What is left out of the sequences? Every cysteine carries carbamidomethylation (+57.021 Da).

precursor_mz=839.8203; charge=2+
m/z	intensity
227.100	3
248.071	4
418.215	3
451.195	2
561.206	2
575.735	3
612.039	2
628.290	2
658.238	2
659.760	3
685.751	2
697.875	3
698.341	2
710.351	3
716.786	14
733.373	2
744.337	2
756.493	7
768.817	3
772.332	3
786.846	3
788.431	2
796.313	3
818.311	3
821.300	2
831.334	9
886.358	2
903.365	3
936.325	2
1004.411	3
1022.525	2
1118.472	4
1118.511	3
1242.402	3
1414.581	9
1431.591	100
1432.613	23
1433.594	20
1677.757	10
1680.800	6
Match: SCPESNTCCCLYK
Certainty: 0.99
Mods: only the fixed ones
Calculated mass: 1677.6255 Da
Mass error: +0.3 ppm
Explained intensity: 47%
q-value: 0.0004
Precursor neutral mass: 1677.626 Da
Cleavage: one end was not made by the enzyme
Order taken from the database: P3-S5, C9-K13
What each peak is: 1431.591 -> y11; 1414.581 -> y11-17; 248.071 -> b2; 1118.472 -> y8; 1004.411 -> y7; 796.313 -> y12^2; 903.365 -> y6; 936.325 -> b8; 561.206 -> b5

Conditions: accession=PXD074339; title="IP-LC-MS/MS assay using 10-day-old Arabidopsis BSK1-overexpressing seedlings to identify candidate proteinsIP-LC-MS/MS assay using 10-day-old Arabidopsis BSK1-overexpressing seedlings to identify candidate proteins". The sample was sourced from Arabidopsis thaliana. Seedling proteins extracted in sucrose/Tris buffer, anti-GFP magnetic bead immunoprecipitation, DTT reduction, iodoacetamide alkylation, trypsin digestion; Easy-nLC 1200 coupled to timsTOF Pro LC-MS/MS. The sample: material: seedlings; time: 10 days; extract: anti-GFP immunoprecipitation. Digestion was done with trypsin. Precursors were fragmented using CID; instrument: timsTOF Pro.